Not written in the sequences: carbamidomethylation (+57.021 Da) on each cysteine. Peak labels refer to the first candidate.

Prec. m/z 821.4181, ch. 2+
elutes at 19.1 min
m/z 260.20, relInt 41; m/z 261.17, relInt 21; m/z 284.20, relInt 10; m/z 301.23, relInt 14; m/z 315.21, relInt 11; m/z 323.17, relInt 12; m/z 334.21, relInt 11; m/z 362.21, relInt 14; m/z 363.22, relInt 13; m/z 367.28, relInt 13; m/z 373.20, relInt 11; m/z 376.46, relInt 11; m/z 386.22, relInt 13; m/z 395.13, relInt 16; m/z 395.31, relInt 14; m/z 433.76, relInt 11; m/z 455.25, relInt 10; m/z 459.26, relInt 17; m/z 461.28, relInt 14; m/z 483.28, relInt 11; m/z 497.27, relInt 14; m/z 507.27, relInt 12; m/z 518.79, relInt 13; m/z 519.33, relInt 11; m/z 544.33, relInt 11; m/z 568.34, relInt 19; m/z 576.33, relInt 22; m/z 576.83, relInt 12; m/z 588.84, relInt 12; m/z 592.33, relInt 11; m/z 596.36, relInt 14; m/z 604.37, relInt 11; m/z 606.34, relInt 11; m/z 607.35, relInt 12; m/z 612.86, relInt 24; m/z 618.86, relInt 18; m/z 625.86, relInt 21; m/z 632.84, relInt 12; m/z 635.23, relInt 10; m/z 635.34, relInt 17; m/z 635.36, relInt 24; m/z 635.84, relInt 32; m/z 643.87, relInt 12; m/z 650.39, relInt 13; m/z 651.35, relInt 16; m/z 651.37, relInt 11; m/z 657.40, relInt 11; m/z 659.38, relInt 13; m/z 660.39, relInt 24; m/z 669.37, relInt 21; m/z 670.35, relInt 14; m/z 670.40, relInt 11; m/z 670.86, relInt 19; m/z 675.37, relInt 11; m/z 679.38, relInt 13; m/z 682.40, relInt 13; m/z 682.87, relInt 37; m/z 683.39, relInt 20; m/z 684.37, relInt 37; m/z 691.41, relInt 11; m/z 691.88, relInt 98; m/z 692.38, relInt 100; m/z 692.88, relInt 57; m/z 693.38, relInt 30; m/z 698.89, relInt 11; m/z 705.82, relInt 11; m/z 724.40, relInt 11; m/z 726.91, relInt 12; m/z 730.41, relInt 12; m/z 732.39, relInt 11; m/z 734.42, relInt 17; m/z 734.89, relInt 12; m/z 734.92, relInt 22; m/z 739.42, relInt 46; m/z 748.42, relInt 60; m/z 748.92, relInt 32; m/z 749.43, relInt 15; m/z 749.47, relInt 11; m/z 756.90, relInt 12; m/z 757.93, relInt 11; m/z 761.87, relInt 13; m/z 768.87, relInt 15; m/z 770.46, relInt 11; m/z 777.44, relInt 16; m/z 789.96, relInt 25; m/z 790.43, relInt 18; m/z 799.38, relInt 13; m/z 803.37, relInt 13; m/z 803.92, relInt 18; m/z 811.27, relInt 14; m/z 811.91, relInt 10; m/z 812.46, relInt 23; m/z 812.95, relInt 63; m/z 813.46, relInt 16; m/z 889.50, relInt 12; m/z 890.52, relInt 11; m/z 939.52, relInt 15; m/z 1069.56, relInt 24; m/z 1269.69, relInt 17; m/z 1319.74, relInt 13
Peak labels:
- y2, 260.20
- b3, 362.21
- b4, 459.26
- b5, 606.34
- b13++, 748.42
- y4-H2O, 455.25
- a3, 334.21
- a6, 675.37
- y8 or b8, 939.52
Candidates:
#1 LM[Oxidation]TPFPHVETVNIQ | 95%
Formula: C74H116N18O22S; Precursor mass error: -1.0 ppm; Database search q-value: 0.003; Organism: Saccharomyces cerevisiae; Measured neutral mass: 1640.822 Da

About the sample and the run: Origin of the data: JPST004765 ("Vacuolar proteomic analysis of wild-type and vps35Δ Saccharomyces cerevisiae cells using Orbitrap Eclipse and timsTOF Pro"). Sample: Saccharomyces cerevisiae. Sample details: strain: BY4741; material: isolated vacuoles; genotype: wild type; time: stationary phase. The proteins had been digested by trypsin. Low-resolution MS/MS; allow 0.5 m/z on fragment masses.